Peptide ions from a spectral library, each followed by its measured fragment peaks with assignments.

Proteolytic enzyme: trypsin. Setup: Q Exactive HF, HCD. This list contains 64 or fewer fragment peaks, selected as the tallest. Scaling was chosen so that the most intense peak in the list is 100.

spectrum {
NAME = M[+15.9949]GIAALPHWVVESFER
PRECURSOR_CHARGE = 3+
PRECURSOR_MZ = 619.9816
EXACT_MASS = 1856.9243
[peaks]
1. 141.0658|3 [b2-CH4SO]
2. 143.1180|2
3. 159.0917|16 [Imm-W]
4. 166.0609|12
5. 175.1191|18 [y1]
6. 177.0694|18 [a2]
7. 180.1131|3
8. 188.0378|2
9. 198.1241|2
10. 205.0643|38 [b2]
11. 207.1240|12 [PH-CO internal]
12. 215.1021|3
13. 226.1189|12 [y3²⁺]
14. 226.1553|14
15. 235.1068|4 [SF internal]
16. 235.1191|51 [PH internal]
17. 236.1392|3
18. 242.1501|6 [GIA internal]
19. 252.1325|2
20. 254.1496|21 [b3-CH4SO]
21. 256.1653|11 [IAA internal]
22. 290.1532|12 [a3]
23. 296.1505|2 [HW-CO internal]
24. 300.1371|3 [b3-H2O]
25. 313.1870|8 [GIAA internal]
26. 318.1481|50 [b3]
27. 323.1712|3
28. 324.1449|3 [HW internal]
29. 348.2034|2 [LPH internal]
30. 358.2156|4
31. 372.2133|15
32. 396.2248|2 [b5-CH4SO]
33. 421.1977|7 [PHW internal]
34. 490.2768|7
35. 509.3086|15 [b6-CH4SO]
36. 520.2658|3 [PHWV internal]
37. 538.2614|16 [y4]
38. 573.3049|3 [b6]
39. 594.7930|29 [y9²⁺]
40. 598.6442|5
41. 598.9833|8
42. 599.7852|7
43. 606.3608|3 [b7-CH4SO]
44. 634.3129|11 [y10-H2O²⁺]
45. 643.3196|56 [y10²⁺]
46. 648.3622|2
47. 667.3043|23 [y5]
48. 676.3514|3
49. 699.8611|3 [y11²⁺]
50. 735.3777|9 [y12²⁺]
51. 743.4153|2 [b8-CH4SO]
52. 748.3697|3
53. 766.3729|45 [y6]
54. 770.9006|29 [y13²⁺]
55. 775.4239|2
56. 827.4357|3 [y14²⁺]
57. 855.9516|3 [y15²⁺]
58. 856.4505|4 [y15²⁺ isotope]
59. 860.9346|3
60. 865.4408|67 [y7]
61. 1051.5201|100 [y8]
62. 1188.5793|17 [y9]
63. 1285.6323|46 [y10]
64. 1398.7234|2 [y11]
}
How sure: 99%

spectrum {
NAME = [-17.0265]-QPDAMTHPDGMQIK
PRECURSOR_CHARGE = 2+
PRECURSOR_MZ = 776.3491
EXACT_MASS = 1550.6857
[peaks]
1. 110.0718|41 [Imm-H]
2. 129.1024|58 [y1-H2O]
3. 130.0864|32 [y1-NH3]
4. 136.0759|15
5. 147.1130|55 [y1]
6. 170.1177|17
7. 175.1187|52
8. 225.6080|40
9. 246.1561|22
10. 260.1965|12 [y2]
11. 304.3785|11
12. 324.1195|17 [b3]
13. 351.0711|47
14. 353.0684|13
15. 367.1614|11 [a4]
16. 379.0640|20
17. 381.0626|13
18. 395.1547|73 [b4]
19. 402.2448|11
20. 526.2007|13 [b5]
21. 560.2776|40
22. 576.3160|20 [y5]
23. 627.2520|19 [b6]
24. 659.3459|21
25. 712.4501|44
26. 736.2988|12
27. 758.3674|41
28. 764.3060|14 [b7]
29. 788.3939|100 [y7]
30. 822.4156|33
31. 925.4591|15 [y8]
32. 982.5613|32
33. 1033.3939|12 [b10]
34. 1164.4594|36 [b11]
35. 1292.4935|48 [b12]
}
How sure: 99%

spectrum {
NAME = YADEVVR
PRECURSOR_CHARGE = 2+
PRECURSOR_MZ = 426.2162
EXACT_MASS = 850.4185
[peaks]
1. 60.0452|1
2. 70.0658|8
3. 72.0816|4 [Imm-V]
4. 74.0608|1
5. 75.0448|1
6. 81.0341|41
7. 84.0815|4
8. 86.0971|6
9. 101.0713|1
10. 102.0556|1 [Imm-E]
11. 110.0717|4
12. 112.0509|22
13. 112.0870|1 [Imm-R-NH3]
14. 119.0495|2
15. 120.0810|2
16. 123.1170|1
17. 129.1023|5
18. 136.0623|5
19. 136.0758|100 [Imm-Y]
20. 147.1127|1
21. 152.0565|7
22. 158.0926|2 [y1-NH3]
23. 159.0768|1
24. 162.0913|1
25. 174.0393|1
26. 175.1192|14 [y1]
27. 207.1129|35 [a2]
28. 216.0879|1
29. 235.1074|10 [b2]
30. 245.0773|1 [DE internal]
31. 257.1609|4 [y2-NH3]
32. 274.1876|3 [y2]
33. 311.9459|1
34. 344.1458|1 [DEV internal]
35. 350.1344|1 [b3]
36. 373.2554|7 [y3]
37. 415.1811|1 [ADEV internal]
38. 484.2884|3 [y4-H2O]
39. 502.2986|14 [y4]
40. 599.3173|1 [y5-H2O]
41. 617.3254|37 [y5]
42. 688.3626|19 [y6]
}
How sure: 99%